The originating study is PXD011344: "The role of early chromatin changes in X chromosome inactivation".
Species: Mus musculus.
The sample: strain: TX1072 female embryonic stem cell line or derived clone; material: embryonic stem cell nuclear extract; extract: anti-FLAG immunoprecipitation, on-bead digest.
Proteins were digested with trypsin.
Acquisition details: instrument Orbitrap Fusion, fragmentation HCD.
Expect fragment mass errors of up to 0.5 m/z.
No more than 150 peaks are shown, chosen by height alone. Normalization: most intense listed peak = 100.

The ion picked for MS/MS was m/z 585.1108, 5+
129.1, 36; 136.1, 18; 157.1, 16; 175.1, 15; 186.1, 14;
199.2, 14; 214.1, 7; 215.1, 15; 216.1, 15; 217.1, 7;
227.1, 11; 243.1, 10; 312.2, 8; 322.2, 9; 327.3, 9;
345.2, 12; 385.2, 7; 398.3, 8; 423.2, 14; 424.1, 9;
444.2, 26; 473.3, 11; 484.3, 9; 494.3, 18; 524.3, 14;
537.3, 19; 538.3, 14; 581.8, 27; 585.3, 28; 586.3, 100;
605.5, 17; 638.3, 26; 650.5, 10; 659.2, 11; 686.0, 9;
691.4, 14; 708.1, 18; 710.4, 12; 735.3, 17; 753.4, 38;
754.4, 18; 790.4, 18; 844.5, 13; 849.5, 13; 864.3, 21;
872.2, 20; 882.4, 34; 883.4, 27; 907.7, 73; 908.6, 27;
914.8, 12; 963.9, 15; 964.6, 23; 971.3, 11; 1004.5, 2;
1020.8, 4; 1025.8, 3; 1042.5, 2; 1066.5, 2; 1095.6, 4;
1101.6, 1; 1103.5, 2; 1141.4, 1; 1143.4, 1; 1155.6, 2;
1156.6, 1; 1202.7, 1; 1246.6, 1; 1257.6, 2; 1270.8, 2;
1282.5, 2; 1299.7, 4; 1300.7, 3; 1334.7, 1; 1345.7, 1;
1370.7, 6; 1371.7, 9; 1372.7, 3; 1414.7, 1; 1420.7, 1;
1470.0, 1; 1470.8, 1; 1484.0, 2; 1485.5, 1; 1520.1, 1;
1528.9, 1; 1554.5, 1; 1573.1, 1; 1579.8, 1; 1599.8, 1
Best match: SKEVPVKEKPSFELSGALLEDTNTFR (99%)
Modified residues: none
Source protein: Smad nuclear-interacting protein 1 (Snip1, Q8BIZ6)
Residues: 202-227
Ions assigned: y1-H2O at 157.1 | y1 at 175.1 | b2-NH3 at 199.2 | b2 at 216.1 | y2 at 322.2 | b3-H2O at 327.3 | b3 at 345.2 | b7++ at 385.2 | y3 at 423.2 | b4 at 444.2 | b5-NH3 at 524.3 | y4 at 537.3 | b11++ or b17+++ at 605.5 | y5 at 638.3 | y6 at 753.4 | y6 isotope at 754.4 | y7-H2O at 864.3 | b16++ at 872.2 | y7 at 882.4 | b17++ at 907.7 | b18++ at 963.9 | b19++ at 1020.8 | b9 at 1025.8